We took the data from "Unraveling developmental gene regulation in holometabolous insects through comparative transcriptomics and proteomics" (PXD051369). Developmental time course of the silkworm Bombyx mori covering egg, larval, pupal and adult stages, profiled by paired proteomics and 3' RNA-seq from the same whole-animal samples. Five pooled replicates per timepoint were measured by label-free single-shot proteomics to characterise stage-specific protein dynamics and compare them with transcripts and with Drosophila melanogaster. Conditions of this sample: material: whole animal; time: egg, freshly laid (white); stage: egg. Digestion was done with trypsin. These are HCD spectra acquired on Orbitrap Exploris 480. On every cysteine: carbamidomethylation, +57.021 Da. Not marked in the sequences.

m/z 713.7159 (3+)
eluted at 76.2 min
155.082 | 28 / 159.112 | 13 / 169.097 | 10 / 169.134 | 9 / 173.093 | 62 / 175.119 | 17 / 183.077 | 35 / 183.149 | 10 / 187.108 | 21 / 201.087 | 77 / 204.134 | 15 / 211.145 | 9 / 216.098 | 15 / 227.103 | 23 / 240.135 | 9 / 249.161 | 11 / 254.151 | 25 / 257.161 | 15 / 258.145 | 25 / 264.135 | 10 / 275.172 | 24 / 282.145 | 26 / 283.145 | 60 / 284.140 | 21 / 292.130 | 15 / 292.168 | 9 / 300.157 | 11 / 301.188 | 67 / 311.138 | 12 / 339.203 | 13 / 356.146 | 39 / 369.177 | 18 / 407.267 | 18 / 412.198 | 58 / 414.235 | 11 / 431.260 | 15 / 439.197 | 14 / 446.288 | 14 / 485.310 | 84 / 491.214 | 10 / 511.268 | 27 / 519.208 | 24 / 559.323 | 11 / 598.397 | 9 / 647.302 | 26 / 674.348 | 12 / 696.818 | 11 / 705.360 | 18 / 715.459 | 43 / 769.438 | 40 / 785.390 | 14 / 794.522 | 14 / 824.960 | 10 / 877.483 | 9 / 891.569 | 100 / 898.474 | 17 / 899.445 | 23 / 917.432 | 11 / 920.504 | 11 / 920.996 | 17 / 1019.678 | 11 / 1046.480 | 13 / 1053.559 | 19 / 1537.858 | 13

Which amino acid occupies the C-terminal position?
Lysine (K)

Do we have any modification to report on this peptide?
Modifications to report: none.

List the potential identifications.
EAVSSQPEEYKPPVIPIQK (very strong)

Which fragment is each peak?
a2 173.093 | b2-18 183.077 | b2 201.087 | y2-18 257.161 | y2-17 258.145 | y2 275.172 | b3-18 282.145 | b3 300.157 | int PIQ 339.203 | int PEE 356.146 | b4-18 369.177 | int PPVI 407.267 | y8^2 446.288 | y4 485.310 | int PEEY 519.208 | y5 598.397 | int PEEYK 647.302 | y13^2 769.438 | y7 794.522 | y14-17^2 824.960 | y8 891.569 | y16^2 920.504 | y9 1019.678 | y13 1537.858

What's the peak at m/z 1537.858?
The identity of the m/z 1537.858 peak is y13: the last 13 residues (PEEYKPPVIPIQK), charge 1+.

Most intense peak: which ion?
Ion: y8. m/z: 891.569. Corresponds to the last 8 residues (PPVIPIQK), charge 1+.

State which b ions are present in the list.
b2 and b3.

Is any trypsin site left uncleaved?
The peptide contains none.